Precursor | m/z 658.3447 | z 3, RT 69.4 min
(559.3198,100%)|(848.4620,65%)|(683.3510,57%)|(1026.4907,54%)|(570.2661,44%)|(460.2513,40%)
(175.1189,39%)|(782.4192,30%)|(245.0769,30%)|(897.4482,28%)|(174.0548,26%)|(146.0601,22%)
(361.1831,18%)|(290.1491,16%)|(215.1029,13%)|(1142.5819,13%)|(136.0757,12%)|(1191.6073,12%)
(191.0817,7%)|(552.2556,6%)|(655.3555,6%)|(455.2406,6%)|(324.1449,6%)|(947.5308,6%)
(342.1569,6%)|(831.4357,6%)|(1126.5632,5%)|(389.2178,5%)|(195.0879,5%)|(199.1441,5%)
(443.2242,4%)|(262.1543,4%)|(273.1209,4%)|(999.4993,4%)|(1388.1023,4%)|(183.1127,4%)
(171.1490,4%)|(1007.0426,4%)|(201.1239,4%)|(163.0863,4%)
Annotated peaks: 175.1189 = y1+ +R; 290.1491 = y2+ +D; 361.1831 = y3+ +A; 460.2513 = y4+ +V; 559.3198 = y5+ +V; 848.4620 = y7+ +W[Trp->Kynurenin]V; 947.5308 = y8+ +V; 1191.6073 = y10+ +DE; 195.0879 = b2+ +HG; 342.1569 = b3+ +F; 455.2406 = b4+ +L; 570.2661 = b5+ +D; 683.3510 = b6+ +I; 782.4192 = b7+ +V; 897.4482 = b8+ +D; 1026.4907 = b9+ +E; 273.1209 = y2-NH3+; 443.2242 = y4-NH3+; 831.4357 = y7-NH3+; 324.1449 = b3-H2O+; 552.2556 = b5-H2O+; 655.3555 = a6+; 171.1490 = int(VV-CO); 199.1441 = int(VV); 215.1029 = int(VD); 245.0769 = int(DE); 389.2178 = int(VW[Trp->Kynurenin]V)
What it could be:
  HGFLDIVDEVW[Trp->Kynurenin]VVVADR (good)
Elemental formula: C90H137N23O27
Monoisotopic mass: 1972.0054 Da
Precursor error: +3.5 ppm
Bonds covered: 14 of 16
Protein's organism: Acetivibrio thermocellus
Neutral mass: 1972.012 Da
Order not fixed by the main ion series: H1-G2, W11-V12

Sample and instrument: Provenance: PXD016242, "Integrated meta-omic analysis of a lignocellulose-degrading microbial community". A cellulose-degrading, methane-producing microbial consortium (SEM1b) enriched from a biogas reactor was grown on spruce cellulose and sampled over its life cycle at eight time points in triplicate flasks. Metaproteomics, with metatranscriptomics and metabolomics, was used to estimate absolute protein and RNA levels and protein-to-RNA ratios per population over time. Experimental condition: organism: SEM1b microbial consortium (Ruminiclostridium thermocellum, Coprothermobacter proteolyticus, Methanothermobacter thermautotrophicus and others); material: cells from culture; medium: spruce cellulose medium; time: 13 h. For digestion, trypsin was used. Setup: Q Exactive, HCD.